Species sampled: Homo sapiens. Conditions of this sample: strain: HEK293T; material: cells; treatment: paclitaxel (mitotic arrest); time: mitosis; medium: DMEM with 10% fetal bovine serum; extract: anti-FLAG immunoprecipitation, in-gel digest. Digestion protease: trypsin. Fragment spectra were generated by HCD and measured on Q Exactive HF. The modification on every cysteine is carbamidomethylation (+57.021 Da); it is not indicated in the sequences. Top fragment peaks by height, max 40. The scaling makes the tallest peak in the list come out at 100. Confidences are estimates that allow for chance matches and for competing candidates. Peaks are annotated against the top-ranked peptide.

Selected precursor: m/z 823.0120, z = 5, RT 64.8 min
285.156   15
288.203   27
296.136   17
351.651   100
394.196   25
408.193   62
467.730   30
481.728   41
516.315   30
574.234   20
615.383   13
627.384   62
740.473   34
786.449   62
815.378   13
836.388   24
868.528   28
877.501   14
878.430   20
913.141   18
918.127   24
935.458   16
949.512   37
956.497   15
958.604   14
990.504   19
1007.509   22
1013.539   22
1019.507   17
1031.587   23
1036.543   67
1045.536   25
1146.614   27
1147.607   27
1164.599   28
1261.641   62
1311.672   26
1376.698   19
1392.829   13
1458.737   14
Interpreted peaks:
285.156	IGN internal
288.203	y2
351.651	b6++
408.193	b7++
481.728	b8++
516.315	y4
574.234	b5
615.383	y5
786.449	y7
815.378	b7
918.127	y23+++
949.512	y8
1007.509	y17-NH3++
1019.507	y9-NH3
1036.543	y9
1164.599	y10
1311.672	y11
1458.737	y12
Best match: HPDSHQLFIGNLPH[+15.9949]EVDKSELKDFFQSYGNVVELR
Match confidence: 30%
Could also be: HPDSHQLFIGNLP[+15.9949]HEVDKSELKDFFQSYGNVVELR (confidence 5%)